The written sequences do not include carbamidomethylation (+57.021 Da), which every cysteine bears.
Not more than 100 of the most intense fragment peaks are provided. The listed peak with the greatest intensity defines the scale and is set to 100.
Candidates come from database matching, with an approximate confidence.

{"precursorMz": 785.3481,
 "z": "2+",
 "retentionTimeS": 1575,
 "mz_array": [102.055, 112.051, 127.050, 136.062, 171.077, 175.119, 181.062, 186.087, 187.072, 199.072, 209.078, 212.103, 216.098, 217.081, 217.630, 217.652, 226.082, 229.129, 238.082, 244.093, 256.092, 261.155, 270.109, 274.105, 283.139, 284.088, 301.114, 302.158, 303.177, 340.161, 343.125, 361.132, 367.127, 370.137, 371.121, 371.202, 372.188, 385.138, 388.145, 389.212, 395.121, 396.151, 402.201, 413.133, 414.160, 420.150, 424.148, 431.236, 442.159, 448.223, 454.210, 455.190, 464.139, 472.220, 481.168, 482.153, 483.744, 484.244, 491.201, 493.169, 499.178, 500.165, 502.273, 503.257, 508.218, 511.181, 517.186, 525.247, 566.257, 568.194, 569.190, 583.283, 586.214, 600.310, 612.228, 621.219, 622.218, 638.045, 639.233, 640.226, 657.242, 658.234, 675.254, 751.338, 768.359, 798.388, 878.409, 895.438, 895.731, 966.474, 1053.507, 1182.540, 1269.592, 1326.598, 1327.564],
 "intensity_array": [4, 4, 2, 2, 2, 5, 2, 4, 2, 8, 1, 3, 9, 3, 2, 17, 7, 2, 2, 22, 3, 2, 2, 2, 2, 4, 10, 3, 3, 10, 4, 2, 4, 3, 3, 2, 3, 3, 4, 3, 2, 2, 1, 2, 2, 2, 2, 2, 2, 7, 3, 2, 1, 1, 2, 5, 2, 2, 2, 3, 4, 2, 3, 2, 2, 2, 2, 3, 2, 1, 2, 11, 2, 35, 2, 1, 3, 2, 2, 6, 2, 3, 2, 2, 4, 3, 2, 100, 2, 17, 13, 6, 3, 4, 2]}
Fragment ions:
y1+ 175.12
y2+ 303.18
y3+ 431.24
y4+ 502.27
y7+ 798.39
y8+ 895.44
y8++ 448.22
y9+ 966.47
y9++ 483.74
y10+ 1053.51
y11+ 1182.54
y12+ 1269.59
y13+ 1326.60
b2+ 244.09
b3+ 301.11
b4+ 388.15
b5+ 517.19
b7+ 675.25
y8-NH3+ 878.41
b2-H2O+ 226.08
b3-NH3+ 284.09
b4-H2O+ 370.14
b4-NH3+ 371.12
b5-H2O+ 499.18
b5-NH3+ 500.17
b6-H2O+ 586.21
b7-H2O+ 657.24
b7-NH3+ 658.23
a2+ 216.10
GQ internal 186.09
EG internal 187.07
SE-H2O internal 199.07
SE internal 217.08
EGS-H2O internal 256.09
EGS internal 274.11
GSES internal 361.13
imm(E) 102.06
y9++ iso1 484.24
Likeliest peptide: NEGSESAPE(-h2o)GQAQQR [fairly confident, 85%]
Modified residues: dehydration on E9
Molecular formula: C61H96N22O27
Cleavages seen: 11 of 14
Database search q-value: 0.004
Measured neutral mass: 1568.682 Da
Stretches of unproven order: N1-E2, E9-Q11

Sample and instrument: This one is from Homo sapiens. Recorded for this sample: material: CD4+ T helper cells (TH0 culture); treatment: UV crosslinking; extract: oligo-dT RNA interactome capture eluate, RNase treated. The digesting enzyme was trypsin. Spectra from Q Exactive HF, fragmentation method HCD.